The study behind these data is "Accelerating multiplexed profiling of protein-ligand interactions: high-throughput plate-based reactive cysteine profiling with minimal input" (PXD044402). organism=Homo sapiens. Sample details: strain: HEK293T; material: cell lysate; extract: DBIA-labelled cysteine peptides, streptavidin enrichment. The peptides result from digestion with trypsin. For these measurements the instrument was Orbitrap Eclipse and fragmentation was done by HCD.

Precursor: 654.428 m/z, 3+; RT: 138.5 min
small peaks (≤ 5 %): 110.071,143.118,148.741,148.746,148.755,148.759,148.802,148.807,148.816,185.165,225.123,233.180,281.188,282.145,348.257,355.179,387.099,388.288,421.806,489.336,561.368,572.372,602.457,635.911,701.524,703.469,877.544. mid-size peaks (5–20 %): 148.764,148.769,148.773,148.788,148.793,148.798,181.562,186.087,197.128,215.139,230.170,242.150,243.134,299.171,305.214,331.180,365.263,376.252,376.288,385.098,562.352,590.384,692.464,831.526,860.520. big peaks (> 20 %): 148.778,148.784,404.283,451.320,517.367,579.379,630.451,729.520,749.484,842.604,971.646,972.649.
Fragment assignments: 451.32 = y1 +K(+304.21), 579.38 = y2 +Q, 692.46 = y3 +L, 749.48 = y4 +G, 877.54 = y5 +Q, 404.28 = b1 +(+304.21)-V, 517.37 = b2 +L, 630.45 = b3 +L, 729.52 = b4 +V, 842.60 = b5 +L, 971.65 = b6 +E, 561.37 = y2-H2O, 562.35 = y2-NH3, 860.52 = y5-NH3, 376.29 = a1, 602.46 = a3, 701.52 = a4, 186.09 = internal QG, 215.14 = internal LE-CO, 225.12 = internal LE-H2O, 242.15 = internal LQ, 243.13 = internal LE, 299.17 = internal LQG, 305.21 = whole tag, 972.65 = b6 isotope
Rank 1: (+304.21)-VLLVLELQGLQK(+304.21), confident, 99%
Modifications: a TMTpro tag on the N-terminus and a TMTpro tag on K12 | Chemical formula: C79[13C]14H163N17[15N]4O23 | Share of listed intensity explained: 68% | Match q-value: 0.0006 | Neutral mass: 1960.262 Da | Stretches of unproven order: none